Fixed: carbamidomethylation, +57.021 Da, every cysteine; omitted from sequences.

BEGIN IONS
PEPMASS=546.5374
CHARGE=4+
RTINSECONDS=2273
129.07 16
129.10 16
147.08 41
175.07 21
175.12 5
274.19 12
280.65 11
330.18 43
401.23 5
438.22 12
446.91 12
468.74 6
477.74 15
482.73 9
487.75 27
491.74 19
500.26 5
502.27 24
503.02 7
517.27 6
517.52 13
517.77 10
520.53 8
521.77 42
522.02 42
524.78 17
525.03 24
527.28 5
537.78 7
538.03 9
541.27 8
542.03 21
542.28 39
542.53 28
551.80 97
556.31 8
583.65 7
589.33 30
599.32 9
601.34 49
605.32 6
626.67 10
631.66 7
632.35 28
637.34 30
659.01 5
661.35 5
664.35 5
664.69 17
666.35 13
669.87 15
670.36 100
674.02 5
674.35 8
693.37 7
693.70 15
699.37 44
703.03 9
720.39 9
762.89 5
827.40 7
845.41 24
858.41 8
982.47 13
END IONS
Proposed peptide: SSNEARVTHVKVSENRDRV
Certainty: confident
Not ruled out: nothing close
Molecular formula: C88H151N33O32
Calculated mass: 2182.1203 Da
Explained intensity: 67%
Protein's organism: Trichoplusia ni
Precursor neutral mass: 2182.120 Da
Fragment matches: 147.08 [a2] | 175.07 [b2] | 274.19 [y2] | 330.18 [y5^2] | 401.23 [y10^3] | 438.22 [y7^2] | 446.91 [y11^3] | 482.73 [b9-H2O^2] | 487.75 [y8^2] | 491.74 [b9^2] | 503.02 [y17^4] | 524.78 [y18^4] | 525.03 [y18^4 isotope] | 541.27 [b10^2] | 542.03 [prec-H2O^4] | 542.28 [prec-NH3^4] | 542.53 [prec-NH3^4 isotope] | 551.80 [y9^2] | 589.33 [y15^3] | 601.34 [y10^2] | 605.32 [b11^2] | 632.35 [y16^3] | 661.35 [y11-NH3^2] | 669.87 [y11^2] | 670.36 [y17^3] | 699.37 [y18^3] | 720.39 [y12^2] | 762.89 [b14^2] | 827.40 [b8-H2O] | 845.41 [b8] | 858.41 [y7-NH3] | 982.47 [b9]

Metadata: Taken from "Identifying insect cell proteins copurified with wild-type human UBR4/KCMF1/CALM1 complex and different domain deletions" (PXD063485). Species: Trichoplusia ni. Conditions of this sample: strain: High Five cells; material: purified recombinant human UBR4/KCMF1/CALM1 complex with copurified insect proteins; extract: HisTrap affinity and size-exclusion purification. Digestion was done with Asp-N. MS2 spectra: HCD, acquired on Orbitrap Exploris 480.